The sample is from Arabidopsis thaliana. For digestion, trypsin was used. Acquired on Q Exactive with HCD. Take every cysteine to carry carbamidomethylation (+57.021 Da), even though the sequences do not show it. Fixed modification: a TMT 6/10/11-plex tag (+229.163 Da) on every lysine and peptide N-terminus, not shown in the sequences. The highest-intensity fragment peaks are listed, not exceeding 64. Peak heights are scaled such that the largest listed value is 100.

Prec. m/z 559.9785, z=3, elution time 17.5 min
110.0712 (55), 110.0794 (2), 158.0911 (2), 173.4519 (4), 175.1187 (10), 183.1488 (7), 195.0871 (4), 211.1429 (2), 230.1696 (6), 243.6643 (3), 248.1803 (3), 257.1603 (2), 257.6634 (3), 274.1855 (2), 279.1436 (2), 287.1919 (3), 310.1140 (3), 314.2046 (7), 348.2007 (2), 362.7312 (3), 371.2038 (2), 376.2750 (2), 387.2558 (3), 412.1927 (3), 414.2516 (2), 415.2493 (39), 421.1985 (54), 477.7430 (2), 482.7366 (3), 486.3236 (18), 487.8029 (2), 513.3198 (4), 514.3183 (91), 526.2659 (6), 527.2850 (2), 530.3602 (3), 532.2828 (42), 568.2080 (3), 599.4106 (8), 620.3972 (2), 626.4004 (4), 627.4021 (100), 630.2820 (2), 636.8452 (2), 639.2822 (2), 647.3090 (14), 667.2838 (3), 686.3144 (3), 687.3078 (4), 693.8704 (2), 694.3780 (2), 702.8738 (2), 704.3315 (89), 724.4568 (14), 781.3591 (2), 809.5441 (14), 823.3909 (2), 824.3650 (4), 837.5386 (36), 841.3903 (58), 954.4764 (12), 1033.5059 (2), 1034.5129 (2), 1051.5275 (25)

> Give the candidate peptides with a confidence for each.
1. GQVLPIHGDGSNVR (very high, 99%)

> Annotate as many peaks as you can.
110.0712 [imm(H)], 158.0911 [y1-NH3], 175.1187 [y1], 183.1488 [LP-CO internal], 195.0871 [HG internal], 211.1429 [LP internal], 230.1696 [whole tag], 257.1603 [y2-NH3], 274.1855 [y2], 287.1919 [b1], 310.1140 [HGD internal], 348.2007 [PIH internal], 371.2038 [y3-NH3], 387.2558 [a2], 412.1927 [y8-H2O++], 415.2493 [b2], 421.1985 [y8++], 477.7430 [y9++], 486.3236 [a3], 487.8029 [b7++], 514.3183 [b3], 526.2659 [y10++], 532.2828 [y5], 599.4106 [a4], 627.4021 [b4], 630.2820 [y6-NH3], 636.8452 [b11-H2O++], 647.3090 [y6], 686.3144 [y7-H2O], 687.3078 [y7-NH3], 693.8704 [b12-H2O++], 694.3780 [b12-H2O++ iso1], 702.8738 [b12++], 704.3315 [y7], 724.4568 [b5], 809.5441 [a6], 824.3650 [y8-NH3], 837.5386 [b6], 841.3903 [y8], 954.4764 [y9], 1051.5275 [y10]